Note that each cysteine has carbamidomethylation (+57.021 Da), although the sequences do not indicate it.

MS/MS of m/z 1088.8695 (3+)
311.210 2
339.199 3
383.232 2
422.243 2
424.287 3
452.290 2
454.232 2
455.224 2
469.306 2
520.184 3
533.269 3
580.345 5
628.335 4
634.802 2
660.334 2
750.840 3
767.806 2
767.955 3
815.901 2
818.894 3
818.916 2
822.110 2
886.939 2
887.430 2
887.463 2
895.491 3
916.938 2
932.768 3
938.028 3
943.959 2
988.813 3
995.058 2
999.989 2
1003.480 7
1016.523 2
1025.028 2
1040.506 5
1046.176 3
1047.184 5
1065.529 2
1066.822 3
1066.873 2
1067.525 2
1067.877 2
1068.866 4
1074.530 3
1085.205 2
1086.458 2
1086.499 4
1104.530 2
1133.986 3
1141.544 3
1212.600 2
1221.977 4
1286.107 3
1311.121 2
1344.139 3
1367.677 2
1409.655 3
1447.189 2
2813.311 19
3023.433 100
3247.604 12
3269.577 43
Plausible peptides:
* AGLPLQDM[Oxidation]EFVQFHPTGIYGAGCLITEGAR, 0.60
Fragment matches: 311.210 -> a4, 339.199 -> b4, 452.290 -> b5, 454.232 -> int PLQD, 533.269 -> y5, 580.345 -> b6, 628.335 -> y6-18, 886.939 -> y17(2+), 1046.176 -> y28(3+), 1065.529 -> y20-17(2+), 1067.525 -> precursor-64(3+), 1104.530 -> y11, 2813.311 -> y25, 3023.433 -> y27

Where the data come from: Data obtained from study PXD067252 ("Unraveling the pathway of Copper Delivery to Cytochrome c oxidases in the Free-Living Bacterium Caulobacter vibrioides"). The sample was obtained from Caulobacter vibrioides NA1000. Cleavage enzyme: trypsin. Mass spectrometer used: timsTOF Pro.